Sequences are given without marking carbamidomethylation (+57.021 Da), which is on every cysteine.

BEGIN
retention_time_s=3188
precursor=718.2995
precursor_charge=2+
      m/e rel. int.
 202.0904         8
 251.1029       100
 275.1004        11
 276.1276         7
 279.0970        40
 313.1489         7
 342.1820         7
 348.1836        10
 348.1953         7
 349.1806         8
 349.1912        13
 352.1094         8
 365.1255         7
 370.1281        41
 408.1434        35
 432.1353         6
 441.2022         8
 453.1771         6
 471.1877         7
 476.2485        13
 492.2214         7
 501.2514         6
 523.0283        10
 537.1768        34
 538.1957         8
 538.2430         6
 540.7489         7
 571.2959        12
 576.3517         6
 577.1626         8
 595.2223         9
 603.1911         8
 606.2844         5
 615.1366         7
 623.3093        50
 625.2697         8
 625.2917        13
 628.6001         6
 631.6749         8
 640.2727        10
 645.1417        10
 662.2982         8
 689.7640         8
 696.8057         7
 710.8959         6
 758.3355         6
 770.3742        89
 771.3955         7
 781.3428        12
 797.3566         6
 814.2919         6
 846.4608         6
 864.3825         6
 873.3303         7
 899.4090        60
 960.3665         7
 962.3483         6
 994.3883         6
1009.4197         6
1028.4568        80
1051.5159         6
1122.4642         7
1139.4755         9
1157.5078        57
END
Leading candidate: DYEEEFFQNSK (almost certain)
PTMs: none | Elemental formula: C64H86N14O24 | Theoretical neutral mass: 1434.5939 Da | Mass error: -6.6 ppm | Bonds covered: 7 of 10 | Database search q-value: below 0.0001 | Organism: Bos taurus | Neutral mass: 1434.584 Da | Residues whose order the peaks leave open: D1-Y2, N9-K11
Peaks accounted for:
* 251.10 = a2
* 279.10 = b2
* 348.18 = y3
* 408.14 = b3
* 441.20 = y7-H2O^2+
* 476.25 = y4
* 537.18 = b4
* 606.28 = y5-NH3
* 623.31 = y5
* 770.37 = y6
* 899.41 = y7
* 960.37 = b7
* 1028.46 = y8
* 1139.48 = y9-H2O
* 1157.51 = y9

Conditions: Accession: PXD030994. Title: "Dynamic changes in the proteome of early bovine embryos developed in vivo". Species: Bos taurus. Recorded for this sample: strain: Holstein (donor dams); material: pooled embryos; setting: developed in vivo; time: 8-12 cell stage. Digestion: trypsin. The mass spectrometer used for acquisition was timsTOF Pro.